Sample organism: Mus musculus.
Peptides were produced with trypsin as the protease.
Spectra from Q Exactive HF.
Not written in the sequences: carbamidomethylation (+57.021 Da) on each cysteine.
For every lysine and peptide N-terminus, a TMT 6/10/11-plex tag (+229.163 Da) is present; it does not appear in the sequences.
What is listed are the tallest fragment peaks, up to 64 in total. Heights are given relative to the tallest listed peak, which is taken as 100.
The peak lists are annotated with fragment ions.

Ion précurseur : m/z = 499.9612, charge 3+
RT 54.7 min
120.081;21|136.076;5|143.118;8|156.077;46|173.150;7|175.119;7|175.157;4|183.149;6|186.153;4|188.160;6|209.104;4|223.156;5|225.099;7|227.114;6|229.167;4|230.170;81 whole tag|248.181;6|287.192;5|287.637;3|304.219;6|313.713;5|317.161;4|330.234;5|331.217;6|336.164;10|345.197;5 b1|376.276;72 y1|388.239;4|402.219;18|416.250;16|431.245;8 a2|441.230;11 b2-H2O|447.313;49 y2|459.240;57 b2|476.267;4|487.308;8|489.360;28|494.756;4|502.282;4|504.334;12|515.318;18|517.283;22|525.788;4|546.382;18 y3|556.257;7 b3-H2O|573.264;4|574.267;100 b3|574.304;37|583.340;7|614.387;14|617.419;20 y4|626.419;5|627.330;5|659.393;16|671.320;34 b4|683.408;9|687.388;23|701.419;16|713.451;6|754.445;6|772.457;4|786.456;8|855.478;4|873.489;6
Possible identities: {"DNDPPIAVAK": 0.99}
Chemical formula: C61[13C]8H114N14[15N]2O20
Calculated mass: 1496.8604 Da
Precursor error: +0.9 ppm
Share of listed intensity explained: 48%
Bonds covered: 8 of 9
Protein: Protein disulfide-isomerase A4 (Pdia4, P08003)
Residues: 103-112
Precursor neutral mass: 1496.862 Da
Order not fixed by the main ion series: P5-I6
Another precursor seems to contribute: TADGIVSHLK, 3+, precursor 500.31. Ions: y2 489.360, b3 517.283, b4 574.304, y3 626.419, b5 687.388, y4 713.451, b6 786.456, b7 873.489